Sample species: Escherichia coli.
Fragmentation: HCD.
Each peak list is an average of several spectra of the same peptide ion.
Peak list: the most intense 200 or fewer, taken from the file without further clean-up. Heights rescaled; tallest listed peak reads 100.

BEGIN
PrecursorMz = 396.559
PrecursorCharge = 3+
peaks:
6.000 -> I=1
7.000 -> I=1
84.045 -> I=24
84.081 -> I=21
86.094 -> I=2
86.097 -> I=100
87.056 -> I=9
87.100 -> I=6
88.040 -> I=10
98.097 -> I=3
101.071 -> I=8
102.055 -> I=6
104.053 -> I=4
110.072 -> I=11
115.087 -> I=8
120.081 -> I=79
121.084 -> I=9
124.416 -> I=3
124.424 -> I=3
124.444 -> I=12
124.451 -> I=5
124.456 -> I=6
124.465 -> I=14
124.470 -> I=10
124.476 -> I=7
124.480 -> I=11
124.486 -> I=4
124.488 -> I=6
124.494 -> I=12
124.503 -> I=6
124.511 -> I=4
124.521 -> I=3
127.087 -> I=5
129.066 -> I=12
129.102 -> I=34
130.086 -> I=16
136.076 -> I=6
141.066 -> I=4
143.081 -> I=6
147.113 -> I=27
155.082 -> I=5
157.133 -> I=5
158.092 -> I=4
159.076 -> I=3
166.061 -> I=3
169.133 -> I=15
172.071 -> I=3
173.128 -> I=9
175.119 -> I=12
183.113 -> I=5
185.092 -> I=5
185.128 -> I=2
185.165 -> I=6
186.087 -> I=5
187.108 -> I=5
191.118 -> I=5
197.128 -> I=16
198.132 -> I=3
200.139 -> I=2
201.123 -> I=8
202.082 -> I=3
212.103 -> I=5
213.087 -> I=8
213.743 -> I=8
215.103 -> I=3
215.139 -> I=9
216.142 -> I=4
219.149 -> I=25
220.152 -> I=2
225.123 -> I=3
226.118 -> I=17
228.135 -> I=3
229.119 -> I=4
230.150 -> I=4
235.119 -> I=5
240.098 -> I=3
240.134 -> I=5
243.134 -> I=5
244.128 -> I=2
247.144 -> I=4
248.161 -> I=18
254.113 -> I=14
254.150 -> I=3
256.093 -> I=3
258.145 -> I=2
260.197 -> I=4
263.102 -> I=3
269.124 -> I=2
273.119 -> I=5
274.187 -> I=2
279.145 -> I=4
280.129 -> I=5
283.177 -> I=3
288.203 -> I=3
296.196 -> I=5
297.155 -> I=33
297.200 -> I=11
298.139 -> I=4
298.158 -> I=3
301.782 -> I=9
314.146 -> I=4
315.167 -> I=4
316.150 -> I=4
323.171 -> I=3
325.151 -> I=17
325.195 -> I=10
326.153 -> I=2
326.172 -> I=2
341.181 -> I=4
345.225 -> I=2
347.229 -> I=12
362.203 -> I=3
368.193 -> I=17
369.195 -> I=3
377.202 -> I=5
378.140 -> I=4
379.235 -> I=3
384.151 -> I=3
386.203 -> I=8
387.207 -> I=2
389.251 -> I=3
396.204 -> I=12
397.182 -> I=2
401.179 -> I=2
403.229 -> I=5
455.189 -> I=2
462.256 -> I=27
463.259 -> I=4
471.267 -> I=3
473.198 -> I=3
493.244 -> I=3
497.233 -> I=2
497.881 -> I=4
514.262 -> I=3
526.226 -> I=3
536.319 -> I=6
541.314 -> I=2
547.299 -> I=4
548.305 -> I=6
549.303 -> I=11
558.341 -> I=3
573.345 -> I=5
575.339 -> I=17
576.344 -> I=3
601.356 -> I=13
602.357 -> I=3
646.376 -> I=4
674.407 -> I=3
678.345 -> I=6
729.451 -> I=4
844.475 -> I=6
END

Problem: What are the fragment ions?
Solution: 84.05 [imm Q-NH3], 84.08 [imm K-NH3], 86.10 [imm L/I], 87.06 [imm N], 87.10 [imm L/I M+1], 88.04 [imm D], 101.07 [imm Q], 129.10 [y1-H2O], 130.09 [y1-NH3], 147.11 [y1], 173.13 [a2], 183.11 [b2-H2O], 201.12 [b2], 230.15 [y2-H2O], 248.16 [y2], 273.12 [int SNA], 297.16 [b3-H2O], 298.14 [b3-NH3], 298.16 [b3-H2O M+1], 314.15 [int NAQ], 315.17 [b3], 316.15 [int DVT], 347.23 [y3], 368.19 [b4-H2O], 369.20 [b4-H2O M+1], 386.20 [b4], 387.21 [b4 M+1], 401.18 [int SNAQ], 462.26 [y4], 463.26 [y4 M+1], 497.23 [b5-NH3], 514.26 [b5], 575.34 [y5], 576.34 [y5 M+1], 674.41 [y6]

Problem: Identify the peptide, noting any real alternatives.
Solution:
1. LSNAQVIDVTK, 99%

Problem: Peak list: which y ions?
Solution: y1, y2, y3, y4, y5 and y6.